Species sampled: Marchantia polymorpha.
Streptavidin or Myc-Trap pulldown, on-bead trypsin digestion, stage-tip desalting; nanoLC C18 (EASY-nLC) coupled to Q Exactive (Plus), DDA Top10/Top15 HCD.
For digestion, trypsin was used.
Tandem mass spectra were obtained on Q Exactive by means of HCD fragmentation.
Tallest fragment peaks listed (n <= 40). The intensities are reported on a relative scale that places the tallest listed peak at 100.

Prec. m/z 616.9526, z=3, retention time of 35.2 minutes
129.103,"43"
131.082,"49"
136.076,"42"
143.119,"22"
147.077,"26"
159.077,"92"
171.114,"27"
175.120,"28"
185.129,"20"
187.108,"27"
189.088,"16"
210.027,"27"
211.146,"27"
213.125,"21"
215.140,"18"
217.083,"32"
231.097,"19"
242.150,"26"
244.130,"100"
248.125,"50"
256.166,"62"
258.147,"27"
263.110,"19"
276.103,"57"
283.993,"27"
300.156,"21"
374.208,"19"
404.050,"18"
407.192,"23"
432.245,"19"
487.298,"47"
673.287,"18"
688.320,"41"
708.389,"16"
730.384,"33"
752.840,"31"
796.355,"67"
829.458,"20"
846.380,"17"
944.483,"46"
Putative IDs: {"SAVSEGGDAMDVDQPSKR": "confident, 99%"}
Modified residues: none; Precursor mass error: +2.2 ppm; Explained intensity: 36%; Bonds covered: 9 of 17; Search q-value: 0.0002; Observed mass: 1847.836 Da
Identified fragments:
| m/z | ion |
|---|---|
| 131.082 | a2 |
| 159.077 | b2 |
| 175.120 | y1 |
| 258.147 | b3 |
| 487.298 | y4 |
| 688.320 | y13^2 |
| 730.384 | y6 |
| 752.840 | y14^2 |
| 796.355 | y15^2 |
| 829.458 | y7 |
| 944.483 | y8 |